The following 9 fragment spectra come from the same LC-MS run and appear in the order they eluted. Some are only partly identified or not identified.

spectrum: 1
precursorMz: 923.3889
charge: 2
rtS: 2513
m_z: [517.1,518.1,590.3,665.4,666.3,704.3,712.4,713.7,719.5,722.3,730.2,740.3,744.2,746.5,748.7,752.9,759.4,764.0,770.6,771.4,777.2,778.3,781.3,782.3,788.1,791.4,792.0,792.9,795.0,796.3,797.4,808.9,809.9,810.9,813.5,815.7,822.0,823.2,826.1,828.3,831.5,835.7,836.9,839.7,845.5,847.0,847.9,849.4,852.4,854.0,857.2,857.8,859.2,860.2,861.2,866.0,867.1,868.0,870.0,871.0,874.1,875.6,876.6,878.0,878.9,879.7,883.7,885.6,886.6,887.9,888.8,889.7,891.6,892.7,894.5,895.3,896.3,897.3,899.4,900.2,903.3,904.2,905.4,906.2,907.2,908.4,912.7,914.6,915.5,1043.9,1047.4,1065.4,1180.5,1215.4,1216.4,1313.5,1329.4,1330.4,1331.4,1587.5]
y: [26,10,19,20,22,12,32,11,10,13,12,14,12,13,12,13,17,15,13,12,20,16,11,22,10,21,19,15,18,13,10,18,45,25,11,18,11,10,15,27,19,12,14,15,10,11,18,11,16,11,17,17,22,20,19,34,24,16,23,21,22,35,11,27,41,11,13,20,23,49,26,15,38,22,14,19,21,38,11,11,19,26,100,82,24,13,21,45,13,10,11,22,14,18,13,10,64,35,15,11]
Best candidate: [+57.0215]-YSDEDDRYNNPC[+57.0215]IK 40%
Fragment ions: [(517.1, "y4"), (518.1, "y4+i"), (712.4, "y11^2"), (782.3, "b6"), (813.5, "y13^2"), (914.6, "p-H2O^2"), (1215.4, "b9"), (1216.4, "b9+i"), (1329.4, "b10"), (1330.4, "b10+i")]

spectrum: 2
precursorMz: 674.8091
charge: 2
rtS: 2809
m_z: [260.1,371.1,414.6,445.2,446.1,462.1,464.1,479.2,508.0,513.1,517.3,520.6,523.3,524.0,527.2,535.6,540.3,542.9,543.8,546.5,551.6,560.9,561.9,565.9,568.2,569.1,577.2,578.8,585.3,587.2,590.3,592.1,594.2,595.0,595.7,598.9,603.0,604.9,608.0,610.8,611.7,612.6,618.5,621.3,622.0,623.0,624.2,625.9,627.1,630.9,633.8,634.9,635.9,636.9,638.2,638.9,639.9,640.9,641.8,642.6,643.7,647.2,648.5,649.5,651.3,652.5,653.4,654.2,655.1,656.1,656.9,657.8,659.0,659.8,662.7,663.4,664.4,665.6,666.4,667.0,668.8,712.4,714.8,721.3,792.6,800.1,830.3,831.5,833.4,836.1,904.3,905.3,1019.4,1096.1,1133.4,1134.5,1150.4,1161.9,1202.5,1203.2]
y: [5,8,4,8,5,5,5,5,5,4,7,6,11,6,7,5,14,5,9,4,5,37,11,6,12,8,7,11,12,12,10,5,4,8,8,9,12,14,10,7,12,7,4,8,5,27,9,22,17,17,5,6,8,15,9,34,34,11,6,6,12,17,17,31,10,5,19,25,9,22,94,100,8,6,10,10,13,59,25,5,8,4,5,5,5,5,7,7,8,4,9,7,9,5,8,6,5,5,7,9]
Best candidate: [+57.0215]-ASNDWDSQQLK 35%
Fragment ions: [(260.1, "y2"), (445.2, "b4"), (585.3, "y5-H2O"), (665.6, "p-H2O^2"), (833.4, "b7"), (904.3, "y7"), (905.3, "y7+i"), (1019.4, "y8"), (1133.4, "y9"), (1134.5, "y9+i")]

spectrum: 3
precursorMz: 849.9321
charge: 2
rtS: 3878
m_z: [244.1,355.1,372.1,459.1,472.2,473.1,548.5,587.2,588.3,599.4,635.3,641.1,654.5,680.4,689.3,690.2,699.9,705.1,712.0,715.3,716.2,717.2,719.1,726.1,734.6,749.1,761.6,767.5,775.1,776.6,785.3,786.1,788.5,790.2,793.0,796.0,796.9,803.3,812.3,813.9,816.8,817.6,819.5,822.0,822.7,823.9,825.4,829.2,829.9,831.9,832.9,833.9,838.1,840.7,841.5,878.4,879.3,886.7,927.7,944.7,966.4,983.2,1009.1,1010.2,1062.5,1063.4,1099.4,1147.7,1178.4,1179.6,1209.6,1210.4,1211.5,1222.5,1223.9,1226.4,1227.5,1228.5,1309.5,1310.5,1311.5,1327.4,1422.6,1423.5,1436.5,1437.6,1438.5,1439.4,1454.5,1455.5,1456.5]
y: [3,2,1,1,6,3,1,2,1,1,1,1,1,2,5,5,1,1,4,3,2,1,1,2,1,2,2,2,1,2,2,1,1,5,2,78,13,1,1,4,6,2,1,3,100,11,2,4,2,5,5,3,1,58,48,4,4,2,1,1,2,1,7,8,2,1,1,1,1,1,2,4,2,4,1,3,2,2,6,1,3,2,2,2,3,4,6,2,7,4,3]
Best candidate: QFISC[+57.0215]AIYKDVEPK selected as M+1 99%
PTMs: carbamidomethylation on C5
Fragment ions: [(244.1, "y2"), (472.2, "y4"), (587.2, "y5"), (689.3, "b6-H2O"), (712.0, "y12^2"), (715.3, "y6"), (840.7, "p-H2O^2"), (878.4, "y7"), (1062.5, "y9"), (1063.4, "y9+i"), (1209.6, "b10-NH3"), (1222.5, "y10"), (1226.4, "b10"), (1227.5, "b10+i"), (1309.5, "y11"), (1310.5, "y11+i"), (1422.6, "y12"), (1423.5, "y12+i"), (1437.6, "b12-NH3")]

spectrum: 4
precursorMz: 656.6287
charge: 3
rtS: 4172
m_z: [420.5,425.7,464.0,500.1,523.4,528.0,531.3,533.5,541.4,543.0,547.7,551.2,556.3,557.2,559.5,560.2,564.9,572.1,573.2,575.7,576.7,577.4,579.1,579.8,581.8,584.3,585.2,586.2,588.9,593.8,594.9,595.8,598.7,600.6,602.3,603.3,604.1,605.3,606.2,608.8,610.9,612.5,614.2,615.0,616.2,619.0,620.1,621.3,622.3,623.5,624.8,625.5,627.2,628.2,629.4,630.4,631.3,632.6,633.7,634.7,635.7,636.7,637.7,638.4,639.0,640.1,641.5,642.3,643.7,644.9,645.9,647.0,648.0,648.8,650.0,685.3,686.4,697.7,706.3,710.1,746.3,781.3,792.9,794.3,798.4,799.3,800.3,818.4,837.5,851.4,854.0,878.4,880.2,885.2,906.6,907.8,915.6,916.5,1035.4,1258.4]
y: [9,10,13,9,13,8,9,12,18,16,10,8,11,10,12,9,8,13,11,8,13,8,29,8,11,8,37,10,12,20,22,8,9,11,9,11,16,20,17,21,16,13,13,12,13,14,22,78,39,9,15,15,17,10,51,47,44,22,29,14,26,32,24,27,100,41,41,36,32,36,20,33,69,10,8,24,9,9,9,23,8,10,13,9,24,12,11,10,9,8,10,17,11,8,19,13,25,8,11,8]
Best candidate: IVTELELSDQEMDC[+57.0215]ER selected as M+1 75%
Fragment ions: [(464.0, "y3"), (556.3, "b5"), (564.9, "b10^2"), (579.1, "y4"), (585.2, "y9^2"), (629.4, "b11^2"), (641.5, "y10^2"), (685.3, "b6"), (686.4, "b6+i"), (706.3, "y11^2"), (710.1, "y5"), (798.4, "b7"), (799.3, "b7+i")]

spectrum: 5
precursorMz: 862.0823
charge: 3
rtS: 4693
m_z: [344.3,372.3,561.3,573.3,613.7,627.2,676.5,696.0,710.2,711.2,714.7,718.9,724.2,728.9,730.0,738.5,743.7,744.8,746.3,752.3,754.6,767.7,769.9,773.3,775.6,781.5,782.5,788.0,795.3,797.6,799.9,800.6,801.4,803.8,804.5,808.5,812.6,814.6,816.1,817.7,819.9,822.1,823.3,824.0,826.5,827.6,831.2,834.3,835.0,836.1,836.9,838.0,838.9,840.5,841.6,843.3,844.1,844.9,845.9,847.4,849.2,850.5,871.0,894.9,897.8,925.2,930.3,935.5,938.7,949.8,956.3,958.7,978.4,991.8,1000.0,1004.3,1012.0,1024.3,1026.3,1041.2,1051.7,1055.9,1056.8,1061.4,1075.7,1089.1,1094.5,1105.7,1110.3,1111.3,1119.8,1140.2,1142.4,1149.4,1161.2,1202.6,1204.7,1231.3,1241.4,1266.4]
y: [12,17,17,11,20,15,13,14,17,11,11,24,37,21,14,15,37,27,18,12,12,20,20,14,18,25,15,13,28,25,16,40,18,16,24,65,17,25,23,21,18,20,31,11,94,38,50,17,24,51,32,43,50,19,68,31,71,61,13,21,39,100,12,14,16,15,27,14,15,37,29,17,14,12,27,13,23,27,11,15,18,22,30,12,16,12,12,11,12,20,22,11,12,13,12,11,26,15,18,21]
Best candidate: AKVTNAPPGYLDSEDWDYSSVLR selected as M+1 55%
Fragment ions: [(561.3, "y5"), (724.2, "y6"), (836.1, "b9"), (838.0, "y22^3"), (838.9, "y7"), (930.3, "b17^2"), (1000.0, "y17^2"), (1012.0, "b18^2")]

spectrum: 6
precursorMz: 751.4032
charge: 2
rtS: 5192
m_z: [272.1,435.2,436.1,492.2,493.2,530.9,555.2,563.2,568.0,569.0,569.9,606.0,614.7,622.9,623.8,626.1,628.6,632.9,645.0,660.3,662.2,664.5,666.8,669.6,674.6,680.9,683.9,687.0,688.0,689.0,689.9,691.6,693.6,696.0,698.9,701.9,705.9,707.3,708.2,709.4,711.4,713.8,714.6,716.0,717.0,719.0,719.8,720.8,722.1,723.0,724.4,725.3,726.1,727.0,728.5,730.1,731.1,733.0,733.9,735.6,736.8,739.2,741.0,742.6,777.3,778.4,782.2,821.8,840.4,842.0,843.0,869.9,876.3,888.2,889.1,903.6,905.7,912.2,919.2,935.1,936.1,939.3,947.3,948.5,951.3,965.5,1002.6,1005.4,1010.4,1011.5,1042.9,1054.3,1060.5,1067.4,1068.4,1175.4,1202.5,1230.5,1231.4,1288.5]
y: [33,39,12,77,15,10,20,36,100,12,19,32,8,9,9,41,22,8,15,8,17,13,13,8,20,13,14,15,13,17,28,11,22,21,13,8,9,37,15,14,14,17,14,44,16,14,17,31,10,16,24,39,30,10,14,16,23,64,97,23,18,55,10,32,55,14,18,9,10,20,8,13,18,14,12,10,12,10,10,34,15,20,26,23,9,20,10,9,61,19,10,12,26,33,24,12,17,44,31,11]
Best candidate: [+57.0215]-GVIDIAVDVAGYPR 75%
Fragment ions: [(272.1, "y2"), (435.2, "y3"), (436.1, "y3+i"), (492.2, "y4"), (493.2, "y4+i"), (530.9, "y10^2"), (555.2, "b5"), (563.2, "y5"), (626.1, "b6"), (645.0, "y12^2"), (662.2, "y6"), (707.3, "b7-H2O"), (708.2, "b7-H2O+i"), (725.3, "b7"), (742.6, "p-H2O^2"), (777.3, "y7"), (778.4, "y7+i"), (876.3, "y8"), (939.3, "b9"), (947.3, "y9"), (1010.4, "b10"), (1011.5, "b10+i"), (1060.5, "y10"), (1067.4, "b11"), (1068.4, "b11+i"), (1175.4, "y11"), (1230.5, "b12"), (1231.4, "b12+i"), (1288.5, "y12")]

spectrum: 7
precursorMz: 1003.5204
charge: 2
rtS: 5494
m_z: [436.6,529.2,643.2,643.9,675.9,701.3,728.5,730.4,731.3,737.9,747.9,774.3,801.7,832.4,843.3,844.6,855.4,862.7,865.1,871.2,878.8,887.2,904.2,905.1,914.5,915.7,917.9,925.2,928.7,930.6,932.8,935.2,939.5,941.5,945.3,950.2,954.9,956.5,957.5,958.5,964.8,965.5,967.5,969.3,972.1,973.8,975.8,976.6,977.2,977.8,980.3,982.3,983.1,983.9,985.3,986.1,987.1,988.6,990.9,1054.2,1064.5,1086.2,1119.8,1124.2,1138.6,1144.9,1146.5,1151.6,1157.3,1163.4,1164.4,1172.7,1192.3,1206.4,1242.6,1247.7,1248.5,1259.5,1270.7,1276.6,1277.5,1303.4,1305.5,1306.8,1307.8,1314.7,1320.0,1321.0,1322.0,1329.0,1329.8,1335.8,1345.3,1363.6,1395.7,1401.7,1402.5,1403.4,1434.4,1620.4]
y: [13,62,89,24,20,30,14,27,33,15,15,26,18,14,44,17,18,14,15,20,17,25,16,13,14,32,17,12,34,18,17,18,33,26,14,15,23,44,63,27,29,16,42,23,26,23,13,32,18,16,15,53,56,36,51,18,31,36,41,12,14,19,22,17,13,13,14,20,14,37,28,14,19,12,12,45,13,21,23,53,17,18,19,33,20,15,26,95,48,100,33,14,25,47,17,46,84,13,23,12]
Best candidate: [+57.0215]-SLQSVEWLYISNPSGIR 70%
Fragment ions: [(529.2, "y5"), (643.2, "y6"), (701.3, "b6"), (730.4, "y7"), (843.3, "y8"), (887.2, "b7"), (982.3, "b8-H2O"), (1163.4, "b9"), (1164.4, "b9+i"), (1259.5, "b10-NH3"), (1276.6, "b10"), (1277.5, "b10+i"), (1305.5, "y11"), (1363.6, "b11")]

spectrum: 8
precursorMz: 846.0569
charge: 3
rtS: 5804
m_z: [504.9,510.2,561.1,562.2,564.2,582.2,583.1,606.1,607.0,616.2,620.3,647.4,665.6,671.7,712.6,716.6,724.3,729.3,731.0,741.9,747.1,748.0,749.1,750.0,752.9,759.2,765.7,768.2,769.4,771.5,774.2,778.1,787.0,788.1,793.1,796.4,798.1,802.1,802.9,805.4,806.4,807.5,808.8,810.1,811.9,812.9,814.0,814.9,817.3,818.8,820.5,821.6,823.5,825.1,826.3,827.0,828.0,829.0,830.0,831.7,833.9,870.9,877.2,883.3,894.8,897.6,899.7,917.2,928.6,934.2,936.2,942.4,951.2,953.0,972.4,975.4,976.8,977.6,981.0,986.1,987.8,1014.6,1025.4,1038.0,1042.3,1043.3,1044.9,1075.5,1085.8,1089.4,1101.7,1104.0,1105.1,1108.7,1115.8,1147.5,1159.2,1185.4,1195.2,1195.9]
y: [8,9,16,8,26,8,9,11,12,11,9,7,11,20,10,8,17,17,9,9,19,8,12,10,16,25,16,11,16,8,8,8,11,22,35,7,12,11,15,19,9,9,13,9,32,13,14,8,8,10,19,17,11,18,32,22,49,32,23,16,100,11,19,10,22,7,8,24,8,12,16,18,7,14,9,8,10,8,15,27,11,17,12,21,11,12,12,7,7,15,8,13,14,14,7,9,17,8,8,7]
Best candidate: ELDEFLKWYEQNSEYLDDAK selected as M+1 99%
PTMs: none
Fragment ions: [(647.4, "y11-H2O^2"), (724.3, "y6")]

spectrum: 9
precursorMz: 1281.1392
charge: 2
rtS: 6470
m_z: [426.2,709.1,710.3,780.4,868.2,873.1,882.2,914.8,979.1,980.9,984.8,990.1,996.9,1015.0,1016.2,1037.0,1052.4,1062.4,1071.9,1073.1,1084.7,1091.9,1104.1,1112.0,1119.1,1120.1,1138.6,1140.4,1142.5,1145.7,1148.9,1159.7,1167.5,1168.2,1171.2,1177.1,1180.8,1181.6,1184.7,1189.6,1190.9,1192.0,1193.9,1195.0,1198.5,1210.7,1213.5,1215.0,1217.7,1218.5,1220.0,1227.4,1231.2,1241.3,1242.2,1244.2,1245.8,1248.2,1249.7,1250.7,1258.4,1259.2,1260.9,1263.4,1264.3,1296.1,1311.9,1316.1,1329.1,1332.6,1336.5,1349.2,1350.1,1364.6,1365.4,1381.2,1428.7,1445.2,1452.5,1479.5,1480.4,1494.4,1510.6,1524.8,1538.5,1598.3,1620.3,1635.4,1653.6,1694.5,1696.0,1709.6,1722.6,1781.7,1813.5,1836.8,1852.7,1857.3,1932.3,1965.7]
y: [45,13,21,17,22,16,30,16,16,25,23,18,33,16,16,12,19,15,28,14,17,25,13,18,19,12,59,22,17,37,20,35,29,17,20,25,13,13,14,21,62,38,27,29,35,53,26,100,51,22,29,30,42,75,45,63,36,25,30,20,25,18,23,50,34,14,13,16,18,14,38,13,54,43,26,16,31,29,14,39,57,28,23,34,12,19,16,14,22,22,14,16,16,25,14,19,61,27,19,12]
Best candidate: INQQILDGSLDPSEAISAPSVFPY 50%
Fragment ions: [(426.2, "y3"), (709.1, "y6"), (710.3, "b6"), (780.4, "y7"), (882.2, "b8"), (1364.6, "y13"), (1365.4, "y13+i"), (1479.5, "y14"), (1510.6, "b14"), (1694.5, "b16"), (1781.7, "b17"), (1852.7, "b18")]

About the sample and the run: The sample material stems from Pieris rapae rapae. Recorded for this sample: health: wild-caught adult male. The peptides come from proteins digested with trypsin. MS2 spectra: CID, acquired on Orbitrap Fusion Lumos. Fragments were measured at unit resolution, so match them within 0.5 m/z.